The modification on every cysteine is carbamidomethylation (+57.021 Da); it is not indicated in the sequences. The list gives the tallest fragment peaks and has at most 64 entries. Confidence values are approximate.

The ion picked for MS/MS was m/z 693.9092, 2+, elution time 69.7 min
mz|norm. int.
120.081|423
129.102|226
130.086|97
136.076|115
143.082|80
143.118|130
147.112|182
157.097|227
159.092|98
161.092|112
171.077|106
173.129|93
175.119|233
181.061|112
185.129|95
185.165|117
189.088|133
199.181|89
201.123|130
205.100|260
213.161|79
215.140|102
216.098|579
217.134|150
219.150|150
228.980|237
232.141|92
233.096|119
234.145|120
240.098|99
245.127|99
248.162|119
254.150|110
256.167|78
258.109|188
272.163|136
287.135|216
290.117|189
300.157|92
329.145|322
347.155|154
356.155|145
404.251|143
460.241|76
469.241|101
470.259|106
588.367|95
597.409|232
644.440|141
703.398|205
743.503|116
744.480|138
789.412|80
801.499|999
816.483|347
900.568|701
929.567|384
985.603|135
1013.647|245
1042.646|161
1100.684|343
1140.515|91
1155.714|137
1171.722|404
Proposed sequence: SQASLVGFPLVLR 99%
Formula: C64H107N17O17 | Theoretical neutral mass: 1385.8031 Da | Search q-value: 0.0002 | Observed mass: 1385.804 Da | Stretches of unproven order: S1-Q2, P9-L12
Fragment annotation: 801.499 -> y7, 900.568 -> y8, 216.098 -> b2, 120.081 -> F immonium, 1171.722 -> y11, 1100.684 -> y10, 1013.647 -> y9, 175.119 -> y1, 597.409 -> y5, 287.135 -> b3, 356.155 -> b4-H2O, 744.480 -> y6, 272.163 -> int(ASL), 254.150 -> int(ASL-H2O), 469.241 -> b5-H2O
Another precursor seems to contribute: TMGLNQVIVAITK/2 at m/z 694.40, with 147.112 -> y1, 233.096 -> b2, 248.162 -> y2, 290.117 -> b3, 743.503 -> y7, 985.603 -> y9, 1155.714 -> y11

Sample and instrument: Conditions of this sample: organism: Metallosphaera javensis; material: whole cells; treatment: none (host monoculture). The digesting enzyme was trypsin. Note that the data were acquired on Orbitrap Exploris 480 with HCD fragmentation.